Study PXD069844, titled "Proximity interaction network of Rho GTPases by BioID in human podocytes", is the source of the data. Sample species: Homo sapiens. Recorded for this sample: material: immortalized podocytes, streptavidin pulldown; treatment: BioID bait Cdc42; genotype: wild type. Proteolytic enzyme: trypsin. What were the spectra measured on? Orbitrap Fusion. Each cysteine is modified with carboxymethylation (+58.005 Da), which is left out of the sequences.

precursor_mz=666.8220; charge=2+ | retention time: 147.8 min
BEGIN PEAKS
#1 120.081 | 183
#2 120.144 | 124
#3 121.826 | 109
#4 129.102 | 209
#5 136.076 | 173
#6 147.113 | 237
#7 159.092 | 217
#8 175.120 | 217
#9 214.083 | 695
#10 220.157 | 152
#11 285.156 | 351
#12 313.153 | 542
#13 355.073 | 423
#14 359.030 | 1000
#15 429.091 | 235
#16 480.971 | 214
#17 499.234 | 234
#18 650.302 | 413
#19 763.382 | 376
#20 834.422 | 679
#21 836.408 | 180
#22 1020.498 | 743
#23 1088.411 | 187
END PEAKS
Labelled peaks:
* 1020.498 = y(8)
* 214.083 = b(2)
* 834.422 = y(7)
* 313.153 = b(3)
* 650.302 = y(5)
* 763.382 = y(6)
* 285.156 = a(3)
* 499.234 = b(4)
* 159.092 = imm(W)
* 175.120 = y(1)
Best match: [+27.9949]-NAVWALSNLCR [strong]
Molecular formula: C57H89N17O18S | Mass error: +0.2 ppm | Backbone bonds with an ion: 6 of 10 | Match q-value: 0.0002 | Observed mass: 1331.629 Da | Order taken from the database: N1-A2, S7-C10